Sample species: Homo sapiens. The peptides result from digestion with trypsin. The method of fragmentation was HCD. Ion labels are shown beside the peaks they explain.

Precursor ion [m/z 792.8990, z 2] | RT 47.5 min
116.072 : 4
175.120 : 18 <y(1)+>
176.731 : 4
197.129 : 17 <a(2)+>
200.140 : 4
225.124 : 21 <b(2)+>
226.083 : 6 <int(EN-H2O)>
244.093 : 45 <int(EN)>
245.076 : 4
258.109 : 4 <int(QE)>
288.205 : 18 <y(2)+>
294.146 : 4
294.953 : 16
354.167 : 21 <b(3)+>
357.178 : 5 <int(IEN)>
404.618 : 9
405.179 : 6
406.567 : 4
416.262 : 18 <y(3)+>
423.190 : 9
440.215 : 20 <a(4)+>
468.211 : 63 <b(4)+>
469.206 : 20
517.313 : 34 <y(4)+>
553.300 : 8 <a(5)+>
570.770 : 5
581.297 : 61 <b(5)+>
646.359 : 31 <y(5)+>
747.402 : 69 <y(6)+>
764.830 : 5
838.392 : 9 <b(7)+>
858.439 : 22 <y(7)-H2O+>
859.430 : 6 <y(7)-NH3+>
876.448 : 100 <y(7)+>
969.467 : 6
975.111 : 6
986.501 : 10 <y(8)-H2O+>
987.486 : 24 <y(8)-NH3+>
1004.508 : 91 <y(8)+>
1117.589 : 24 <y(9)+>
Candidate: (-17.03)-QIENLQETETQLR - 99%
Precursor error: +2.7 ppm
Explained intensity: 88%
From protein: Synaptonemal complex protein 1 (SYCP1, Q15431)
Location: 561-573
Protein's organism: Homo sapiens
Neutral mass: 1583.783 Da
Order not fixed by the main ion series: Q1-I2